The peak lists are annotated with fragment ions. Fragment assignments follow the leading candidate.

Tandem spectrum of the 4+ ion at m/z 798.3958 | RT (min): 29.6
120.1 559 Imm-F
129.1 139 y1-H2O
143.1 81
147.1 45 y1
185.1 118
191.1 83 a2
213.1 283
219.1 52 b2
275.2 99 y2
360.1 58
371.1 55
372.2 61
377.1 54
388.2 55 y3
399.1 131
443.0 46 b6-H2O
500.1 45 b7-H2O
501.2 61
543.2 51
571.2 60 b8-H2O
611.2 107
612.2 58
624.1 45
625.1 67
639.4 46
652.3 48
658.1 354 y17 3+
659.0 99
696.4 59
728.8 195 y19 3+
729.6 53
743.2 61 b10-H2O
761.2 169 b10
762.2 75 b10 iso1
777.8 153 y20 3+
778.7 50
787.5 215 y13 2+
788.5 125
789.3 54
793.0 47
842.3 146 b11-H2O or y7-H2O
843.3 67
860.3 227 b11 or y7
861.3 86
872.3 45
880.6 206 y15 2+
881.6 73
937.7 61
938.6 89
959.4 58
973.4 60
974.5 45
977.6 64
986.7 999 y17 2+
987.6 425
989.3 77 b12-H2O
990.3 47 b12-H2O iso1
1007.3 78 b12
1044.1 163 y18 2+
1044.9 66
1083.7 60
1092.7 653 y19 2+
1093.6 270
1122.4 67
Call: SMGGGAGAGDVFPDPDGEPVEFKITEEIIKK
Match confidence: 99%
Mods: none
Intensity explained: 60%
Bond coverage: 11 of 30
Source protein: DNA topoisomerase 2 (Top2, P15348)
Position in protein: 1213-1243
Precursor neutral mass: 3189.554 Da
Residues the ladder does not order: S1-M2, G3-D10, P15-D16, G17-E18, P19-I28

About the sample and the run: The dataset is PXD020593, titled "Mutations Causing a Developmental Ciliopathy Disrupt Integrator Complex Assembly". Species listed for the study: Drosophila melanogaster and Homo sapiens. Protein digestion was performed with trypsin. Spectrometer: Orbitrap Fusion. Fragment m/z values are accurate only to about 0.5.